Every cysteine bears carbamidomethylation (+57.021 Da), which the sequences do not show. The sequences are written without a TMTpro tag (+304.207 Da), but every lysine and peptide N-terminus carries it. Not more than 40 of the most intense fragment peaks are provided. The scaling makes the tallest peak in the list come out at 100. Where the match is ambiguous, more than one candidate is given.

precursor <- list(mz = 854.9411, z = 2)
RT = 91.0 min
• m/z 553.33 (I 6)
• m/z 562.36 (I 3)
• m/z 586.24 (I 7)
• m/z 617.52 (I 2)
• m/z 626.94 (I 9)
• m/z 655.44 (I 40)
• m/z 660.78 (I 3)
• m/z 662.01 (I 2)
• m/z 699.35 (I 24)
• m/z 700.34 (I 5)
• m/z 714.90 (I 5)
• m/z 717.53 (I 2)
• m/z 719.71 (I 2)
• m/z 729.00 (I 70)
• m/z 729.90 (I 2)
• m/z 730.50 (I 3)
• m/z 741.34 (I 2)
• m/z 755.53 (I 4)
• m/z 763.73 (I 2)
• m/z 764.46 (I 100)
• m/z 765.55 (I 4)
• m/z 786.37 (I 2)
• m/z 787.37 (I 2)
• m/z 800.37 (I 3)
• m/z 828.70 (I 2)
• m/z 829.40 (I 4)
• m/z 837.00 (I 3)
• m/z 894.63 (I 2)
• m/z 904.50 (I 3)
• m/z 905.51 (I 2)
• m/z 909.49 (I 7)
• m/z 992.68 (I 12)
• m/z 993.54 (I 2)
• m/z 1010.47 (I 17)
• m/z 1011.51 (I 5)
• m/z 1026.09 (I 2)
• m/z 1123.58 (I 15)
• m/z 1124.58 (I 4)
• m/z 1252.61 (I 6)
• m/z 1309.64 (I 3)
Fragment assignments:
ion	m/z
y5	586.24
y7 +TI	800.37
b6	909.49
b8 +TI	1123.58
b9 +E	1252.61
b10 +G	1309.64
b4 or y6	699.35
y9 or b7	1010.47
b8 isotope	1124.58
Proposed sequence: SSGYPLTIEGFAY
Estimated probability: 99%
Monoisotopic mass: 1707.8680 Da | Precursor mass error: -0.2 ppm | Share of listed intensity explained: 22% | Backbone bonds with an ion: 4 of 12 | Source protein: Heterogeneous nuclear ribonucleoprotein U-like protein 1 (HNRNPUL1, Q9BUJ2) | Specificity: one end was not made by the enzyme | Order taken from the database: S1-L6, T7-I8, F11-Y13

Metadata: Species sampled: Homo sapiens. The sample: material: retina (macular punch inferior to fovea); mixed in multiplex: post-mortem interval 12 h and 18 h, 7 donors; fraction: high pH fraction 25% acetonitrile. The protease used was trypsin. Acquisition: CID on Orbitrap Eclipse. Fragment m/z values are accurate only to about 0.5.